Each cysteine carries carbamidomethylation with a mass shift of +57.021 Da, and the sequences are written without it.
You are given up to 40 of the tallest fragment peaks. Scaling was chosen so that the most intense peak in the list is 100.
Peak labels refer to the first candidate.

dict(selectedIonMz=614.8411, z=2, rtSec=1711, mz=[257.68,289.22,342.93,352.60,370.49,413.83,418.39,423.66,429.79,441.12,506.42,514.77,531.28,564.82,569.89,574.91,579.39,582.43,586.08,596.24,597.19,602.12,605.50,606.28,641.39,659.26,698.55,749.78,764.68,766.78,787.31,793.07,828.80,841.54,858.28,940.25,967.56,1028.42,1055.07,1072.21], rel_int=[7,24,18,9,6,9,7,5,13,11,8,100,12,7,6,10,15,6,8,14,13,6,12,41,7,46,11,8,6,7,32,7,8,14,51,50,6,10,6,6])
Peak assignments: 289.22 y2 | 531.28 y4 | 659.26 y5 | 787.31 y6 | 858.28 y7 | 429.79 y7++ | 1028.42 y9 | 514.77 y9++ | 579.39 y10++ | 940.25 b9 | 641.39 y5-H2O | 342.93 a4 | 605.50 prec-H2O++
Hits:
  AEGIAKQLENR: 99%
Modifications: none
Molecular formula: C51H89N17O18
Theoretical neutral mass: 1227.6571 Da
Error: +8.5 ppm
Taxon: Trichococcus patagoniensis
Measured neutral mass: 1227.668 Da
Peptide ends: one end was not made by the enzyme
Order taken from the database: G3-I4, L8-E9, N10-R11

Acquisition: The sample was obtained from Trichococcus patagoniensis. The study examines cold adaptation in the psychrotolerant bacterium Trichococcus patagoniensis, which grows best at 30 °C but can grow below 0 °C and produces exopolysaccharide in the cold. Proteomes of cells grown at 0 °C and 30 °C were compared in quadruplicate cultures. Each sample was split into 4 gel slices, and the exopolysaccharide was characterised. Conditions of this sample: strain: DSM 18806T; material: cells; treatment: growth at 0 °C; extract: French press lysate, in-gel tryptic digest; fraction: gel slice d. Protein cleavage by trypsin. The measurements used LTQ Orbitrap as the mass spectrometer and CID for fragmentation. The fragment scans are low resolution (about ±0.5 m/z).